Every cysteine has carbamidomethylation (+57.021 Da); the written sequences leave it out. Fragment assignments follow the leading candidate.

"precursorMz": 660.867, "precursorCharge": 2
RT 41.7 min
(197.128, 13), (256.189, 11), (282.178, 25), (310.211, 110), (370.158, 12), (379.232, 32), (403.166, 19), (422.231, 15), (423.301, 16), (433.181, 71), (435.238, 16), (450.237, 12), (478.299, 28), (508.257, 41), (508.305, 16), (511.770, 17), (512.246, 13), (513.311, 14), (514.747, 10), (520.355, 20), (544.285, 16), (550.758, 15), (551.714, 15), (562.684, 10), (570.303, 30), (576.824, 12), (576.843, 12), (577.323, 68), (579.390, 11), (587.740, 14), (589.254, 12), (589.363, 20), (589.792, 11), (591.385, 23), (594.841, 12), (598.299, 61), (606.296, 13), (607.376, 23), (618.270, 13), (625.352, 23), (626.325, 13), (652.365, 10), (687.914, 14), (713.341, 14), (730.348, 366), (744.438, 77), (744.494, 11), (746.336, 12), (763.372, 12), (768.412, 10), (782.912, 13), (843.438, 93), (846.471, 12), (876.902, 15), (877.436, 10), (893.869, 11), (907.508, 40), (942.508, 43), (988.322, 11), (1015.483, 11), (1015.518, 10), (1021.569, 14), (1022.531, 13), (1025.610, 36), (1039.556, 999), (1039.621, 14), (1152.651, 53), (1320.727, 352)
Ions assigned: {"433.181": "y3", "730.348": "y6", "843.438": "y7", "942.508": "y8", "1039.556": "y9", "1152.651": "y10", "576.824": "y10(2+)", "625.352": "y11(2+)", "282.178": "b3", "379.232": "b4", "478.299": "b5", "591.385": "b6", "1025.610": "b10", "513.311": "b10(2+)", "594.841": "b11(2+)", "1022.531": "y9-NH3", "511.770": "y9-NH3(2+)", "652.365": "p-NH3(2+)", "1320.727": "p", "197.128": "internal-PV", "310.211": "internal-IPV", "598.299": "internal-PTVHY", "607.376": "internal-PVLPTV"}
Best hit: APIPVLPTVHYN [high, 99%]
PTMs: none | Formula: C63H97N15O16 | Calculated monoisotopic mass: 1319.7238 Da | Share of listed intensity explained: 76% | Cleavages seen: 9 of 11 | Peptide ends: one end was not made by the enzyme | Order taken from the database: P7-V9

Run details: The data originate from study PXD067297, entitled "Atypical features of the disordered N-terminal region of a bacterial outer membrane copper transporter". The sample was prepared from Caulobacter vibrioides NA1000. Recorded for this sample: strain: NA1000; medium: PYE. Digestion enzyme: trypsin. Measured on timsTOF Pro.